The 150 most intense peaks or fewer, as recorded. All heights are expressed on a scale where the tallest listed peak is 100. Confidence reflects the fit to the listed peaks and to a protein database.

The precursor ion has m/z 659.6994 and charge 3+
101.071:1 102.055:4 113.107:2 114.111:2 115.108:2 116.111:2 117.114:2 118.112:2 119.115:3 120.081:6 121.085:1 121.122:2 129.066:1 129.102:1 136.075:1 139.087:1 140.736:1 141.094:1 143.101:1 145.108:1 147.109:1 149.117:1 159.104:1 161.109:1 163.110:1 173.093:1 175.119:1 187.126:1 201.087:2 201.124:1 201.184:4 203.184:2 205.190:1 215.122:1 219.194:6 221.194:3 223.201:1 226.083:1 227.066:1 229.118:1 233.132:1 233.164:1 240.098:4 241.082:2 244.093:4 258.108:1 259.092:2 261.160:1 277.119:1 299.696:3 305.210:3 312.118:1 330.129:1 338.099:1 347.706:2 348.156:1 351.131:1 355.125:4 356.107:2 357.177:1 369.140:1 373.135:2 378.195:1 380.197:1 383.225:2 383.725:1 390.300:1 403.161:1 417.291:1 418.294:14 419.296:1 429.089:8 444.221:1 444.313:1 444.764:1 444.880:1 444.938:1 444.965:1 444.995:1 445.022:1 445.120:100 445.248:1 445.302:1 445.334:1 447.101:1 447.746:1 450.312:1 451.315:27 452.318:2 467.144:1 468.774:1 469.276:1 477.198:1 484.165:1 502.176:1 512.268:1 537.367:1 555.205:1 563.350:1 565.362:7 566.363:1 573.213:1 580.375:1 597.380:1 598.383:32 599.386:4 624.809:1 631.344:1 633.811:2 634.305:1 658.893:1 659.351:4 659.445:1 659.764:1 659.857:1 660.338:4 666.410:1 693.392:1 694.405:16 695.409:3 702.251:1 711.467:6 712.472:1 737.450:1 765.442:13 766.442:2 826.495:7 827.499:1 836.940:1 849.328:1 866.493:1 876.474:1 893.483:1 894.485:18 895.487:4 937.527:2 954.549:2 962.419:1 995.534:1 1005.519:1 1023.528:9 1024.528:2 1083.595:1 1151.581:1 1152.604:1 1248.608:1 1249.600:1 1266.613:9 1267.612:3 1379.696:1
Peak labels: 451.315 = y1, 598.383 = y2, 299.696 = y2^2, 711.467 = y3, 826.495 = y4, 954.549 = y5, 1083.595 = y6, 418.294 = b1, 565.362 = b2, 694.405 = b3, 765.442 = b4, 894.485 = b5, 1023.528 = b6, 1151.581 = b7, 1266.613 = b8, 1379.696 = b9, 580.375 = y2-18, 937.527 = y5-17, 468.774 = y5-18^2, 876.474 = b5-18, 1005.519 = b6-18, 1248.608 = b8-18, 390.300 = a1, 537.367 = a2, 666.410 = a3, 737.450 = a4, 866.493 = a5, 995.534 = a6, 173.093 = int(EA-28), 201.087 = int(EA), 201.124 = int(DL-28), 229.118 = int(DL), 233.164 = int(LF-28), 240.098 = int(EQ-18), 241.082 = int(EE-18), 244.093 = int(QD), 258.108 = int(EQ), 259.092 = int(EE), 261.160 = int(LF), 277.119 = int(FE), 312.118 = int(EAE-18), 330.129 = int(EAE), 348.156 = int(FEA), 355.125 = int(EQD-18), 357.177 = int(QDL), 373.135 = int(EQD), 477.198 = int(FEAE), 502.176 = int(EEQD), 101.071 = Q immonium, 102.055 = E immonium, 305.210 = tag ion, 113.107 = tag reporter, 114.111 = tag reporter, 115.108 = tag reporter, 116.111 = tag reporter, 117.114 = tag reporter, 118.112 = tag reporter, 119.115 = tag reporter, 121.122 = tag reporter, 419.296 = b1 13C, 452.318 = y1 13C, 469.276 = y5-18^2 13C, 566.363 = b2 13C, 599.386 = y2 13C, 695.409 = b3 13C, 712.472 = y3 13C, 766.442 = b4 13C, 827.499 = y4 13C, 895.487 = b5 13C, 1024.528 = b6 13C, 1249.600 = b8-18 13C, 1267.612 = b8 13C
Putative peptide: (+304.21)-LFEAEEQDLFK(+304.21) (99%)
Mods: an iTRAQ 8-plex tag on the N-terminus and an iTRAQ 8-plex tag on K11
Formula: C77[13C]14H141N19[15N]2O27
Mass error: +2.4 ppm
Bond coverage: 10 of 10
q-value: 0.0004
Order not fixed by the main ion series: none

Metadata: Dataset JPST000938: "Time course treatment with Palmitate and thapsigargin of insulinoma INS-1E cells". Sample organism: Rattus rattus. Sample details: material: INS-1E insulinoma cells; strain: INS-1E. Proteolytic enzyme: trypsin. These are HCD spectra acquired on LTQ Orbitrap Velos.